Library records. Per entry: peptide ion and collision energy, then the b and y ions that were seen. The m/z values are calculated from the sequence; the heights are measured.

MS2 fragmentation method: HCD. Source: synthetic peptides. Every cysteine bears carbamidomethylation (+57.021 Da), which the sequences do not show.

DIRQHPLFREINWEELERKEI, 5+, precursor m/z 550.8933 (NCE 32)
132.102 0.45 <y1+>
229.118 0.07 <b2+>
273.174 0.05 <y4++>
325.672 0.32 <b5++>
337.695 0.07 <y5++>
374.198 0.05 <b6++>
385.219 0.09 <b3+>
389.239 0.02 <y3+>
394.237 0.25 <y6++>
430.741 0.06 <b7++>
431.567 0.03 <b10+++>
458.759 0.09 <y7++>
469.261 0.04 <b11+++>
504.275 0.03 <b8++>
507.276 0.17 <b12+++>
513.278 0.28 <b4+>
523.280 0.08 <y8++>
545.341 0.08 <y4+>
569.302 0.12 <b13+++>
612.316 0.12 <b14+++>
616.320 0.12 <y9++>
630.995 0.23 <y14+++>
646.847 0.05 <b10++>
650.337 1.00 <b5+>
655.331 0.10 <b15+++>
668.690 0.23 <y15+++>
673.341 0.05 <y10++>
674.383 0.30 <y5+>
701.041 0.44 <y16+++>
703.389 0.07 <b11++>
760.410 0.37 <b12++>
787.467 0.23 <y6+>
853.450 0.16 <b13++>
872.455 0.06 <y13++>
916.510 0.14 <y7+>
917.971 0.09 <b14++>
945.989 0.07 <y14++>
982.492 0.06 <b15++>
1045.552 0.06 <y8+>

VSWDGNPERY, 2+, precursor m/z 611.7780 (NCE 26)
182.081 0.03 <y1+>
187.108 0.28 <b2+>
338.182 0.08 <y2+>
339.664 0.01 <y5++>
373.187 0.02 <b3+>
467.225 0.03 <y3+>
488.214 0.12 <b4+>
518.728 0.51 <y8++>
521.241 0.06 <b9++>
545.235 0.02 <b5+>
562.244 0.14 <y9++>
564.278 1.00 <y4+>
659.278 0.07 <b6+>
678.321 0.16 <y5+>
735.342 0.76 <y6+>
756.331 0.01 <b7+>
850.369 0.88 <y7+>
885.374 0.01 <b8+>
1036.448 0.53 <y8+>
1041.475 0.01 <b9+>
1123.480 0.41 <y9+>

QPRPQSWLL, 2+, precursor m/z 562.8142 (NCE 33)
132.102 0.33 <y1+>
226.119 0.03 <b2+>
245.186 0.41 <y2+>
382.220 0.05 <b3+>
440.725 0.06 <b7++>
479.272 0.06 <b4+>
497.267 0.16 <b8++>
607.331 0.07 <b5+>
694.363 0.56 <b6+>
880.442 1.00 <b7+>
899.510 0.05 <y7+>
993.526 0.28 <b8+>
996.562 0.05 <y8+>

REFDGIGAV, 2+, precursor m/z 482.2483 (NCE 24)
118.086 0.37 <y1+>
189.123 0.16 <y2+>
246.145 0.11 <y3+>
359.680 0.08 <b6++>
388.190 0.32 <b7++>
423.709 0.07 <b8++>
433.219 0.01 <b3+>
548.246 0.05 <b4+>
605.268 0.22 <b5+>
718.352 0.46 <b6+>
775.373 1.00 <b7+>
846.410 0.78 <b8+>

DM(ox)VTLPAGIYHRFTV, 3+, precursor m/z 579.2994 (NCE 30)
110.071 0.01 <immonium H>
118.086 0.01 <y1+>
219.134 0.01 <y2+>
263.070 0.44 <b2+>
330.185 0.02 <y5++>
362.138 0.07 <b3+>
366.202 0.01 <y3+>
411.716 0.04 <y6++>
463.186 0.03 <b4+>
468.259 0.01 <y7++>
496.769 0.04 <y8++>
522.303 0.05 <y4+>
532.288 0.04 <y9++>
576.270 0.01 <b5+>
580.814 1.00 <y10++>
637.356 0.18 <y11++>
659.362 0.08 <y5+>
687.880 0.23 <y12++>
737.414 0.27 <y13++>
801.381 0.01 <b8+>
822.426 0.13 <y6+>
935.510 0.01 <y7+>
992.531 0.06 <y8+>
1063.568 0.03 <y9+>
1160.621 0.13 <y10+>
1273.705 0.01 <y11+>

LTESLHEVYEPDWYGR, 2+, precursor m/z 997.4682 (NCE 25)
175.119 0.06 <y1+>
215.139 0.04 <b2+>
232.140 0.08 <y2+>
344.182 0.03 <b3+>
395.204 0.13 <y3+>
431.214 0.11 <b4+>
544.298 0.06 <b5+>
581.283 0.65 <y4+>
681.357 0.52 <b6+>
725.823 0.82 <y11++>
782.365 0.09 <y12++>
793.363 0.97 <y6+>
810.399 0.66 <b7+>
825.881 0.33 <y13++>
881.902 0.03 <b14++>
890.402 0.29 <y14++>
909.468 0.78 <b8+>
922.405 0.49 <y7+>
940.926 0.17 <y15++>
1072.531 0.35 <b9+>
1085.469 1.00 <y8+>
1184.537 0.71 <y9+>
1201.573 0.71 <b10+>
1313.580 0.77 <y10+>
1413.653 0.29 <b12+>
1450.639 0.60 <y11+>
1563.723 0.05 <y12+>
1599.733 0.06 <b13+>
1650.755 0.03 <y13+>
1762.796 0.07 <b14+>